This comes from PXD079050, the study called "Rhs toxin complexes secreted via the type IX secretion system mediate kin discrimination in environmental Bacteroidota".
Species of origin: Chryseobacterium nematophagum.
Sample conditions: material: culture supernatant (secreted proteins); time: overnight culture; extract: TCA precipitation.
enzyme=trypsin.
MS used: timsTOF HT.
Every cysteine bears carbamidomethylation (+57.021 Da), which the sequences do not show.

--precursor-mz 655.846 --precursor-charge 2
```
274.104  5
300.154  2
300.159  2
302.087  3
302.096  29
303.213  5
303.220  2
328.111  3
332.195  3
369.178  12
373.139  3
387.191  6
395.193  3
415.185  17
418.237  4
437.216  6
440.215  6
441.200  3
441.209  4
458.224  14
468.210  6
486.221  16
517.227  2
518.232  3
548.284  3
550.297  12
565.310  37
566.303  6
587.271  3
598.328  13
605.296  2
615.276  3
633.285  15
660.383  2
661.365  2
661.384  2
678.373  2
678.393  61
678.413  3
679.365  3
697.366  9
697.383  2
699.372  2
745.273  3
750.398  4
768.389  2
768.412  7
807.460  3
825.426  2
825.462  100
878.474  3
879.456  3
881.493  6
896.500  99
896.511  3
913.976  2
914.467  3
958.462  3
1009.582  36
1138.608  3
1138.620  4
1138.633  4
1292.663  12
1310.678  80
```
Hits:
1) N(+0.98)GELAFIFDRK (prob. 99%)
Modifications: deamidation on N1; Chemical formula: C60H91N15O18; Monoisotopic mass: 1309.6667 Da; Matched intensity: 78%; Residues the ladder does not order: R10-K11
Marked peaks: 274.104 = a3, 300.154 = int GEL, 302.096 = b3, 303.213 = y2, 332.195 = int LAF, 415.185 = b4, 418.237 = y3, 458.224 = a5, 468.210 = b5-H2O, 486.221 = b5, 548.284 = y4-NH3, 565.310 = y4, 598.328 = y10++, 605.296 = a6, 615.276 = b6-H2O, 633.285 = b6, 660.383 = y5-H2O, 661.365 = y5-NH3, 678.393 = y5, 807.460 = y6-H2O, 825.462 = y6, 878.474 = y7-H2O, 896.500 = y7, 1009.582 = y8, 1138.620 = y9, 1310.678 = precursor